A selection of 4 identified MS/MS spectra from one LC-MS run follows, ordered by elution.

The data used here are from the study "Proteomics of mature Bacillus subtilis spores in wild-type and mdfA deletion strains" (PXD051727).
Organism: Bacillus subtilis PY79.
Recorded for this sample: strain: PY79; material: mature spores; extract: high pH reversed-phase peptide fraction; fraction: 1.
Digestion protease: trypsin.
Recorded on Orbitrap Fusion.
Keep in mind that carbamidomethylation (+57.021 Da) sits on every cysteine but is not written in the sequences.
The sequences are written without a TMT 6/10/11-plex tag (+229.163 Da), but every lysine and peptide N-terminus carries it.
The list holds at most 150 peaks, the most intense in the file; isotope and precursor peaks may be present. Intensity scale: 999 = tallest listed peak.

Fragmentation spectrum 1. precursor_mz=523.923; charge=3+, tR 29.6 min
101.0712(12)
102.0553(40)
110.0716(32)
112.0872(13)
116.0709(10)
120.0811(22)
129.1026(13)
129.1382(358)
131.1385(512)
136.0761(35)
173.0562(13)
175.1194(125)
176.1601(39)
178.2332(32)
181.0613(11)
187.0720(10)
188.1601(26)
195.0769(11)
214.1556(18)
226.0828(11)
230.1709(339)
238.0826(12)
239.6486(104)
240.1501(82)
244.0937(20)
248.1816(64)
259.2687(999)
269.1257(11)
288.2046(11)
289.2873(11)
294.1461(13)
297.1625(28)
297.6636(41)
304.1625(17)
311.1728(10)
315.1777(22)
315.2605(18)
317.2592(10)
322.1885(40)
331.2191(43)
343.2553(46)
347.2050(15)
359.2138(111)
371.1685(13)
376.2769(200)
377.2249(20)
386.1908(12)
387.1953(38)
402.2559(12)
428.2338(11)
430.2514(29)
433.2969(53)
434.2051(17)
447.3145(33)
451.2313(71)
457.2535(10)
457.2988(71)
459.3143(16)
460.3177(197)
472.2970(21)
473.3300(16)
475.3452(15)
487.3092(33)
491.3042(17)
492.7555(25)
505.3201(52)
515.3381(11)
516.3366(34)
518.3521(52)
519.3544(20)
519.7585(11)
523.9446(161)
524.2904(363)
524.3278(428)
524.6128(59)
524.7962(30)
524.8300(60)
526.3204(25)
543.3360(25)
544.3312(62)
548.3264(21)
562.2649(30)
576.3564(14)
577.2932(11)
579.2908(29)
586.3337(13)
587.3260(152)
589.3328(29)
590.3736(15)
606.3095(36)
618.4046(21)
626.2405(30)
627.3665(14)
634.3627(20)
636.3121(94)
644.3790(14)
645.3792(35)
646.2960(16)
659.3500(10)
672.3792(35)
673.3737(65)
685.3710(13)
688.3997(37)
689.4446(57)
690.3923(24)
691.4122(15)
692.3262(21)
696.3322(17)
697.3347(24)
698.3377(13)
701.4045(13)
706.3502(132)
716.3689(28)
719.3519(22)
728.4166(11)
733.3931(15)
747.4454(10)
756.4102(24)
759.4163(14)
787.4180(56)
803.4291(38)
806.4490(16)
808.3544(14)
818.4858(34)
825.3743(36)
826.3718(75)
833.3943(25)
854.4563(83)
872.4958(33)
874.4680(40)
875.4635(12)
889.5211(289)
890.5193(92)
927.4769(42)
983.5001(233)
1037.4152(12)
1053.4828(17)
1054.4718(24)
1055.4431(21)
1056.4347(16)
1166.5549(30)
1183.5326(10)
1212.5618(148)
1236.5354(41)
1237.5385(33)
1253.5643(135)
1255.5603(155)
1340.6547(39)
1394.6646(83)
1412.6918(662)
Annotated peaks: 175.1194 (y1), 304.1625 (y2), 451.2313 (y3), 579.2908 (y4), 636.3121 (y5), 343.2553 (b1), 457.2988 (b2), 544.3312 (b3), 673.3737 (b4), 787.4180 (b5), 434.2051 (y3-17), 562.2649 (y4-17), 719.3519 (y6-64), 833.3943 (y7-64), 526.3204 (b3-18), 927.4769 (b7-64), 315.2605 (a1), 516.3366 (a3), 645.3792 (a4), 101.0712 (imm Q), 102.0553 (imm E), 112.0872 (imm R-17), 120.0811 (imm F), 230.1709 (tag ion), 129.1382 (tag reporter), 131.1385 (tag reporter)
Best hit: INSENM(ox)GQFER
P(correct): 0.90
Elemental formula: C62[13C]4H105N18[15N]O23S

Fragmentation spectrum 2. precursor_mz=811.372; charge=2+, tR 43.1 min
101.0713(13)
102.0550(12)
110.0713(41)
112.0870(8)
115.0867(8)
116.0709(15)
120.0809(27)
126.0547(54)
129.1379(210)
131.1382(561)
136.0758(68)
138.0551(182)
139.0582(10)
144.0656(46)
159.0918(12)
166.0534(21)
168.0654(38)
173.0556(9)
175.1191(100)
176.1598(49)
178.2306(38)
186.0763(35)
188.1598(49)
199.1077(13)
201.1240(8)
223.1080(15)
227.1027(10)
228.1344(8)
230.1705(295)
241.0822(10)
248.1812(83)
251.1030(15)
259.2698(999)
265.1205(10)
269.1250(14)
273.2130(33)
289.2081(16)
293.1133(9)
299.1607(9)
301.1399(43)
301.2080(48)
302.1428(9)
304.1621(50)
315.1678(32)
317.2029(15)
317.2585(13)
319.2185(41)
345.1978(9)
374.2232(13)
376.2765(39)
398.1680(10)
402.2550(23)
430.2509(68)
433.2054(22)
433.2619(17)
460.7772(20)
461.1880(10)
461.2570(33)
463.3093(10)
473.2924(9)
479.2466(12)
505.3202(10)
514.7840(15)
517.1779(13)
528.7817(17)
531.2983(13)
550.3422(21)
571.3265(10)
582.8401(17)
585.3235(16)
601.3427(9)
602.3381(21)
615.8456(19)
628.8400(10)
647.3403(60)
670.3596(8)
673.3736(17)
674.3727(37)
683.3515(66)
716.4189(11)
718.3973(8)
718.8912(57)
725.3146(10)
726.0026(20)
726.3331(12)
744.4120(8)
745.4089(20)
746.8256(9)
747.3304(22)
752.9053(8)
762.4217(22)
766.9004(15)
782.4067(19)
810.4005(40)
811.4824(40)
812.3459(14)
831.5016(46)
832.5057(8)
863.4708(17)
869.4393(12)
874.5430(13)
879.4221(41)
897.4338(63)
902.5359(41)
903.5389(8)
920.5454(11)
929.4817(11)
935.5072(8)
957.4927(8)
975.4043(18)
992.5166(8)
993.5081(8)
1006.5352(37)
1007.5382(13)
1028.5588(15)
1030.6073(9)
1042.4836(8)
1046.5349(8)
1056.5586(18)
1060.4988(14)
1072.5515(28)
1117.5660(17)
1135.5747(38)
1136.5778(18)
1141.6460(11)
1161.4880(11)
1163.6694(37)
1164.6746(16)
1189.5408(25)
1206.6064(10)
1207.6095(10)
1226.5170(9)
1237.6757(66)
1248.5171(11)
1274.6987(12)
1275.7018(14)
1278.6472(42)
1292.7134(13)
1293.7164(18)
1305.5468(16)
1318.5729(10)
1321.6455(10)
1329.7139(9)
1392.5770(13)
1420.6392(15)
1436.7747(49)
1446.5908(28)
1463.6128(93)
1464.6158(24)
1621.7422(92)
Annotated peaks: 175.1191 (y1), 304.1621 (y2), 433.2054 (y3), 725.3146 (y5), 975.4043 (y7), 1161.4880 (y8), 1248.5171 (y9), 1305.5468 (y10), 317.2029 (b1), 374.2232 (b2), 461.2570 (b3), 647.3403 (b4), 897.4338 (b6), 1060.4988 (b7), 1189.5408 (b8), 1318.5729 (b9), 879.4221 (b6-18), 1042.4836 (b7-18), 289.2081 (a1), 433.2619 (a3), 869.4393 (a6), 1621.7422 (parent), 102.0550 (imm E), 112.0870 (imm R-17), 136.0758 (imm Y), 159.0918 (imm W), 230.1705 (tag ion), 129.1379 (tag reporter), 131.1382 (tag reporter)
Best hit: SGSWYSYEEER
P(correct): 0.90
Elemental formula: C69[13C]4H101N16[15N]O25

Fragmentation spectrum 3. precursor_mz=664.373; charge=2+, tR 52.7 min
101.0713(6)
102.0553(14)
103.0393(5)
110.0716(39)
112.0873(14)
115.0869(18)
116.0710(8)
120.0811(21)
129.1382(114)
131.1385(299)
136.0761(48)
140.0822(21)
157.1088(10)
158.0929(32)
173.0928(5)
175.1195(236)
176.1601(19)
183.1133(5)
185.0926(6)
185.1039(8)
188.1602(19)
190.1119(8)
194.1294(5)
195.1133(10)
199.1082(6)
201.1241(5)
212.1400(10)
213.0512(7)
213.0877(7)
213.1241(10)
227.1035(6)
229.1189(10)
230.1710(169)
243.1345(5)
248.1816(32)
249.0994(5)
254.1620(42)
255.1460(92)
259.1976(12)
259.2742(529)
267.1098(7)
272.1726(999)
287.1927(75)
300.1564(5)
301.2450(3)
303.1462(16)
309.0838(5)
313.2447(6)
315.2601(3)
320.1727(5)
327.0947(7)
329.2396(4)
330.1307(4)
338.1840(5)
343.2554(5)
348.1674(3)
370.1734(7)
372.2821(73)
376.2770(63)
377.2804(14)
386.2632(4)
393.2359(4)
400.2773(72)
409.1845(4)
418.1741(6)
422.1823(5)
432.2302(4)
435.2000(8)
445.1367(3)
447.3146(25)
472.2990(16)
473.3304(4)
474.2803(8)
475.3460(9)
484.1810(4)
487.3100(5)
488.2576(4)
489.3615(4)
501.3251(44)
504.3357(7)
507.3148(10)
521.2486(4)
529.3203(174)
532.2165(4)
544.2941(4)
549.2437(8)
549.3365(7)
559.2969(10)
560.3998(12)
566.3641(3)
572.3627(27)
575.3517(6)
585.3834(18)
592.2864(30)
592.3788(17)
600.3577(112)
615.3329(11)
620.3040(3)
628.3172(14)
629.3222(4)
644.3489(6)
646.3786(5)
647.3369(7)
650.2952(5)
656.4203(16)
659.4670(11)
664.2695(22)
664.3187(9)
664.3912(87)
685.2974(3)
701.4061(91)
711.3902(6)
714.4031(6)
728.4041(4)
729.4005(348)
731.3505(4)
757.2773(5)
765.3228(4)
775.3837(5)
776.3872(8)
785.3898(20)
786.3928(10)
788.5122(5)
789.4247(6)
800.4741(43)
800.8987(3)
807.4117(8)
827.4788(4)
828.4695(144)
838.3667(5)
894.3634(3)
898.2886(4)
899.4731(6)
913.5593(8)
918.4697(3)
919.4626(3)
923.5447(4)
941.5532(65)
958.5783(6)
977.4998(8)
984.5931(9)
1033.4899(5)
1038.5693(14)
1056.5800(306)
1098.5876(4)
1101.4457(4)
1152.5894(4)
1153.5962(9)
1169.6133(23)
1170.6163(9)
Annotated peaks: 175.1195 (y1), 272.1726 (y2), 287.1927 (b1), 400.2773 (b2), 529.3203 (b3), 600.3577 (b4), 729.4005 (b5), 828.4695 (b6), 941.5532 (b7), 1056.5800 (b8), 157.1088 (y1-18), 158.0929 (y1-17), 254.1620 (y2-18), 255.1460 (y2-17), 370.1734 (y3-17), 711.3902 (b5-18), 923.5447 (b7-18), 1038.5693 (b8-18), 259.1976 (a1), 372.2821 (a2), 501.3251 (a3), 572.3627 (a4), 701.4061 (a5), 800.4741 (a6), 913.5593 (a7), 185.0926 (int. DP-28), 201.1241 (int. EV-28), 213.0877 (int. DP), 229.1189 (int. EV), 243.1345 (int. IE), 300.1564 (int. AEV), 330.1307 (int. EAE), 102.0553 (imm E), 112.0873 (imm R-17), 230.1710 (tag ion), 129.1382 (tag reporter), 131.1385 (tag reporter)
Best hit: GIEAEVLDPR
P(correct): 0.99
Elemental formula: C55[13C]4H99N14[15N]O19

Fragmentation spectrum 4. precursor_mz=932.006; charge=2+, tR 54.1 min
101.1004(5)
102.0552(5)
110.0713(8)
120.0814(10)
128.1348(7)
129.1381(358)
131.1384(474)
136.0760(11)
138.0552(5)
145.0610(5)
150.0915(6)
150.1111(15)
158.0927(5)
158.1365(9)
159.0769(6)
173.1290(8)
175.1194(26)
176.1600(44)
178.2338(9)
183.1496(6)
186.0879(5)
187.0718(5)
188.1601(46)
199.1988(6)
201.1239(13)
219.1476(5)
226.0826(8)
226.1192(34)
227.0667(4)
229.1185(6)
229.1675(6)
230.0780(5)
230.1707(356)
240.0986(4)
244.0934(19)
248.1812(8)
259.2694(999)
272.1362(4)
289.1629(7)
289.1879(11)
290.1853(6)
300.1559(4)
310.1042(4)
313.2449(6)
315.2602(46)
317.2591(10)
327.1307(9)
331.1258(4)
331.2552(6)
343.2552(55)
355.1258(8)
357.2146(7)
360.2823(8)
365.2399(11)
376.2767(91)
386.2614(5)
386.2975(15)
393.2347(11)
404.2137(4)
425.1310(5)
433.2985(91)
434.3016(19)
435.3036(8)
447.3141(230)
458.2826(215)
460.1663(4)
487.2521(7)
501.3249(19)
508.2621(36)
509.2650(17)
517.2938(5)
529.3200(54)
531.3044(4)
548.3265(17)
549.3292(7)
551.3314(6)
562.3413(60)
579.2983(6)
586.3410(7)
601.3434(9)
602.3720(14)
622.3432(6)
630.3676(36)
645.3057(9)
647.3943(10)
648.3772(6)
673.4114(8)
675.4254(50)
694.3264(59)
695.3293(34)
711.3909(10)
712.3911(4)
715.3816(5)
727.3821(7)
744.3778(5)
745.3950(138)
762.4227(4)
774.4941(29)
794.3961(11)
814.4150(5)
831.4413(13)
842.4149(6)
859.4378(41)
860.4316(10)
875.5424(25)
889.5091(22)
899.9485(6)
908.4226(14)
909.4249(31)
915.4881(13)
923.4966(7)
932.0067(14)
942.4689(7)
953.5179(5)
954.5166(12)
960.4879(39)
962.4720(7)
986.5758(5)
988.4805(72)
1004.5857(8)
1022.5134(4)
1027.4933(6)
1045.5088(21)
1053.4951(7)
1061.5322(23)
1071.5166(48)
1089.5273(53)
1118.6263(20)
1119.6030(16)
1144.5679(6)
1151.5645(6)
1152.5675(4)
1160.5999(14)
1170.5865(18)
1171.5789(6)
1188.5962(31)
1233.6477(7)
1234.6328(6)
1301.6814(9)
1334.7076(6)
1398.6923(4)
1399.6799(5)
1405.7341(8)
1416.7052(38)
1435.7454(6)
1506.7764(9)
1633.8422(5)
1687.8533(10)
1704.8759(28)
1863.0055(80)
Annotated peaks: 376.2767 (y1), 447.3141 (y2), 562.3413 (y3), 675.4254 (y4), 774.4941 (y5), 875.5424 (y6), 1004.5857 (y7), 1118.6263 (y8), 1233.6477 (y9), 1334.7076 (y10), 1405.7341 (y11), 343.2552 (b1), 458.2826 (b2), 529.3200 (b3), 630.3676 (b4), 745.3950 (b5), 859.4378 (b6), 988.4805 (b7), 1089.5273 (b8), 1188.5962 (b9), 1301.6814 (b10), 1416.7052 (b11), 986.5758 (y7-18), 727.3821 (b5-18), 842.4149 (b6-17), 1071.5166 (b8-18), 1170.5865 (b9-18), 1398.6923 (b11-18), 1399.6799 (b11-17), 315.2602 (a1), 501.3249 (a3), 602.3720 (a4), 831.4413 (a6), 960.4879 (a7), 1061.5322 (a8), 1160.5999 (a9), 923.4966 (parent-17(2+)), 932.0067 (parent(2+)), 1863.0055 (parent), 300.1559 (int. IDA), 331.1258 (int. TDN), 460.1663 (int. TDNE), 102.0552 (imm E), 230.1707 (tag ion), 128.1348 (tag reporter), 129.1381 (tag reporter), 131.1384 (tag reporter)
Best hit: LDATDNETVIDAK
P(correct): 0.99
Elemental formula: C74[13C]8H137N17[15N]2O29